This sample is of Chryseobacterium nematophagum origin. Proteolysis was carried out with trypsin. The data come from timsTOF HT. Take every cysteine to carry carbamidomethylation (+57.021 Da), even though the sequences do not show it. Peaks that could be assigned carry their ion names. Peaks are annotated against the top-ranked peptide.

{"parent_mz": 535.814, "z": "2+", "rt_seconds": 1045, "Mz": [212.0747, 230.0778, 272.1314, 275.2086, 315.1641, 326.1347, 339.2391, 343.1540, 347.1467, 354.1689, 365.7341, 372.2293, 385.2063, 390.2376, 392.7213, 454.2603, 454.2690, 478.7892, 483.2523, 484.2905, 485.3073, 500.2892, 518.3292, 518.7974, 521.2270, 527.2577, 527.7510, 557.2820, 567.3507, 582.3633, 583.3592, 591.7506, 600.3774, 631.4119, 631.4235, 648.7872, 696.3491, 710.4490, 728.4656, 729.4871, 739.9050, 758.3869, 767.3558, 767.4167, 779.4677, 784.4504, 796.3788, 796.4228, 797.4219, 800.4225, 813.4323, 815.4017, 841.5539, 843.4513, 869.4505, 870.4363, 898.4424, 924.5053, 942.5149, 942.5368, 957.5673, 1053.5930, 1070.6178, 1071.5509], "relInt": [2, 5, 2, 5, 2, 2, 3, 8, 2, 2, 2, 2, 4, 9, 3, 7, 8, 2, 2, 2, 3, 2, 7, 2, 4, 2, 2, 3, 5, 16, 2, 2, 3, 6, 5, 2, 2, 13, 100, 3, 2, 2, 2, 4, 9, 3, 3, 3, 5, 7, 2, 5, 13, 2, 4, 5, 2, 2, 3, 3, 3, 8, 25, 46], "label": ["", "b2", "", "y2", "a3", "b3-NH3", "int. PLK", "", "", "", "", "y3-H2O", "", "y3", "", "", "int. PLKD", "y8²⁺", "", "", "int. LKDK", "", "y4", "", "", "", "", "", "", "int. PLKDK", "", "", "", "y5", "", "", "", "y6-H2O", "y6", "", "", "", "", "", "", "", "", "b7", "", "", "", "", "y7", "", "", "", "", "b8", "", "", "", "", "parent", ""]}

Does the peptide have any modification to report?
No modifications to list.

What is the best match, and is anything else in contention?
NDIPLKDKK
Assignment confidence: secure

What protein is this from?
Dihydroorotase (D1632_04450, A0A3M7LFV7), residues 246 to 254; the same sequence is also encoded elsewhere (other genes: 1).